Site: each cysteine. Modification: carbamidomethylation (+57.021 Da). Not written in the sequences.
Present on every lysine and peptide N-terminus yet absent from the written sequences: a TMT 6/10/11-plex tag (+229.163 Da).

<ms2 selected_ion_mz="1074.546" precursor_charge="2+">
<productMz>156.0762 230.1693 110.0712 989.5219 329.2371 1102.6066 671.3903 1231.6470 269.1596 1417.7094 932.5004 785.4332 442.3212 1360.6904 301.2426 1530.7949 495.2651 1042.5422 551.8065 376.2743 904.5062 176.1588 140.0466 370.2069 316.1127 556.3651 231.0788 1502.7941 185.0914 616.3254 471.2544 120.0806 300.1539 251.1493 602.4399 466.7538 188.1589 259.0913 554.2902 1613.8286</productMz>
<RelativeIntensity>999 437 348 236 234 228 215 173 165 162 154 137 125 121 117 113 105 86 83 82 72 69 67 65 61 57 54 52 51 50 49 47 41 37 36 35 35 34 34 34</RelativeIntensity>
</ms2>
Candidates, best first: {"VINDNFGLEEGLM[+15.9949]TTIH": 0.99}
Mods: oxidation on M13 | Molecular formula: C91[13C]4H151N22[15N]O31S | Theoretical neutral mass: 2147.0772 Da | Organism: Nematostella vectensis | Termini: one end was not made by the enzyme | Order not shown by the fragments: none
Fragment ions:
- y_1, 156.08
- y_2, 269.16
- y_3, 370.21
- y_4, 471.25
- b_1, 329.24
- b_2, 442.32
- b_3, 556.37
- b_4, 671.39
- b_5, 785.43
- b_6, 932.50
- b_7, 989.52
- b_8, 1102.61
- b_9, 1231.65
- b_10, 1360.69
- b_11, 1417.71
- b_12, 1530.79
- y_2-H2O, 251.15
- y_5-CH4SO, 554.29
- b_13-CH4SO, 1613.83
- a_1, 301.24
- a_6, 904.51
- a_12, 1502.79
- prec-CH4SO^2, 1042.54
- internal EE, 259.09
- internal GLE, 300.15
- internal EEG, 316.11
- H immonium, 110.07
- F immonium, 120.08
- whole tag, 230.17

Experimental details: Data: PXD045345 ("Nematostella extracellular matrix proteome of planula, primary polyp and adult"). organism=Nematostella vectensis. Sample details: material: decellularized mesoglea (extracellular matrix). Digestion of the proteins employed trypsin. Which instrument? Q Exactive.